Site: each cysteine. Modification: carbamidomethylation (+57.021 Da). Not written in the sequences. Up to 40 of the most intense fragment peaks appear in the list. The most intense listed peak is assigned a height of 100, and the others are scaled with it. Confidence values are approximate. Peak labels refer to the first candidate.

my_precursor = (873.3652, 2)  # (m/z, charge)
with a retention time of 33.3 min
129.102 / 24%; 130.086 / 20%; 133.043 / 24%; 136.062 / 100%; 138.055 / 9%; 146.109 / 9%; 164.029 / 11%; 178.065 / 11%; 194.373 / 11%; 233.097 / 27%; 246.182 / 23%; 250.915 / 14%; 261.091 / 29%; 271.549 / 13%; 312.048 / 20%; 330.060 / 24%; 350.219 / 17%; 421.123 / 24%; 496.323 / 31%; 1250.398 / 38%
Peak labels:
* 246.182 = y2 +VK
* 496.323 = y4 +LH
* 261.091 = b2 +ME
* 421.123 = b3 +C
* 1250.398 = b10
* 129.102 = y1-H2O
* 130.086 = y1-NH3
* 233.097 = a2
* 350.219 = int LHV
* 133.043 = C(cam) immonium
Best candidate: MECCGVCHTDLHVK
Match confidence: good
Modified residues: only the fixed ones
Elemental formula: C69H112N22O23S4
Explained intensity: 54%
Neutral mass: 1744.716 Da

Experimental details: Protease for the digest: trypsin.